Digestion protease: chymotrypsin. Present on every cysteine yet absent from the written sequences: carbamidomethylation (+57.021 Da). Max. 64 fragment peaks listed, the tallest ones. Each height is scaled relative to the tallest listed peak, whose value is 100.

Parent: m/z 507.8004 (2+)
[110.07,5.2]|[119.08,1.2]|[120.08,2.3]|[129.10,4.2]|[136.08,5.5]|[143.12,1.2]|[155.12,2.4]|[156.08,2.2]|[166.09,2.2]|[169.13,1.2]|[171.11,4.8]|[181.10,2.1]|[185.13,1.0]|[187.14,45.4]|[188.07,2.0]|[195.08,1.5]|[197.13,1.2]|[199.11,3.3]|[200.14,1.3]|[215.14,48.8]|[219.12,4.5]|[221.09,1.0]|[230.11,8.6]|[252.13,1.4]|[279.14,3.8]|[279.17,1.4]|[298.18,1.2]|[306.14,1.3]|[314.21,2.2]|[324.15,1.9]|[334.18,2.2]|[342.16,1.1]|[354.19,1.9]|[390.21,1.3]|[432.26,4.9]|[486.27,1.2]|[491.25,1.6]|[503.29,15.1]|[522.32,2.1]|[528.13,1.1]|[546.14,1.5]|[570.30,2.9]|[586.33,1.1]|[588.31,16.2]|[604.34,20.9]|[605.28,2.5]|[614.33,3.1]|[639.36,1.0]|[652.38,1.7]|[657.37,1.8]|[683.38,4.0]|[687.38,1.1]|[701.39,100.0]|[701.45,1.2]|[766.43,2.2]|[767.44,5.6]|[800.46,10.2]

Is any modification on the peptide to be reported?
No, nothing to report.

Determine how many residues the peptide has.
10 residues long.

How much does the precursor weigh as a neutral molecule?
1013.586 Da [(m/z − 1.00728) × 2].

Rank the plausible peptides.
#1 TLVPTAGSRL (99%)

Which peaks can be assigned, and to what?
432.26 (y4); 503.29 (y5); 604.34 (y6); 701.39 (y7); 800.46 (y8); 215.14 (b2); 314.21 (b3); 486.27 (y5-17); 586.33 (y6-18); 683.38 (y7-18); 197.13 (b2-18); 187.14 (a2); 171.11 (int. PT-28); 181.10 (int. PT-18); 199.11 (int. PT); 230.11 (int. TAG); 298.18 (int. VPT); 570.30 (int. PTAGSR)

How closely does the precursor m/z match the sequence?
We calculate m/z 507.8007, so the error is -0.7 ppm.

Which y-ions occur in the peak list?
y4, y5, y6, y7 and y8.